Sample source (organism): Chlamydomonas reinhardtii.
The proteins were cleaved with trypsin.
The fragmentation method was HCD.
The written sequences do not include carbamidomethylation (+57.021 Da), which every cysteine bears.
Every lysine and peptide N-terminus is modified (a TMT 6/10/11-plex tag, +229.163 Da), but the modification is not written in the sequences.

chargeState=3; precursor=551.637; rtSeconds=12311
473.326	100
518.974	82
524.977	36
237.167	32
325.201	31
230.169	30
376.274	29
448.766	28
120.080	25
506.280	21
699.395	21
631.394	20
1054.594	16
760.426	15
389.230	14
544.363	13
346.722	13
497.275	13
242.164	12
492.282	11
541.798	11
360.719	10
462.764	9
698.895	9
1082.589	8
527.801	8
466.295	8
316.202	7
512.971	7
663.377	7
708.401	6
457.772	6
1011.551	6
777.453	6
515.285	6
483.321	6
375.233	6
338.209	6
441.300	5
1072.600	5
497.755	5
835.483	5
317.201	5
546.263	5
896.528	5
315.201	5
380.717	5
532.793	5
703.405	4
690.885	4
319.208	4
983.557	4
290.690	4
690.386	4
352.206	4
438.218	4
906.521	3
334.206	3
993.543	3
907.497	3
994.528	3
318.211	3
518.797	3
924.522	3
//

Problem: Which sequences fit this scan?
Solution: PRPS[Phospho]AGFSAPK
Assignment confidence: near certain, 99%

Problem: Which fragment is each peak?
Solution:
  120.080 imm. F
  230.169 whole tag
  237.167 y2 2+
  242.164 b2 2+
  290.690 b3 2+
  316.202 y4 2+
  325.201 b4-H3PO4 2+
  360.719 b5-H3PO4 2+
  376.274 y1
  389.230 b6-H3PO4 2+
  438.218 b6 2+
  462.764 b7-H3PO4 2+
  466.295 b2-NH3
  473.326 y2
  483.321 b2
  506.280 b8-H3PO4 2+
  518.974 precursor-H3PO4 3+
  541.798 b9-H3PO4 2+
  544.363 y3
  546.263 b8-H2O 2+
  631.394 y4
  777.453 b6-H3PO4
  835.483 y6
  906.521 y7
  924.522 b7-H3PO4
  1011.551 b8-H3PO4
  1072.600 y9-H3PO4
  1082.589 b9-H3PO4

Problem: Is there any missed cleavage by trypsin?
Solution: No missed sites.

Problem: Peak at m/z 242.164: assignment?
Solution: The annotation at m/z 242.164 is b2 2+, which stands for the first 2 residues (PR), charge 2+.

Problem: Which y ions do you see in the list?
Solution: y1, y2, y3, y4, y6 and y7.

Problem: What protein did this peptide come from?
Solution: Flagellar associated protein (CHLRE_12g536600v5, A0A2K3D574), residues 2462 to 2472.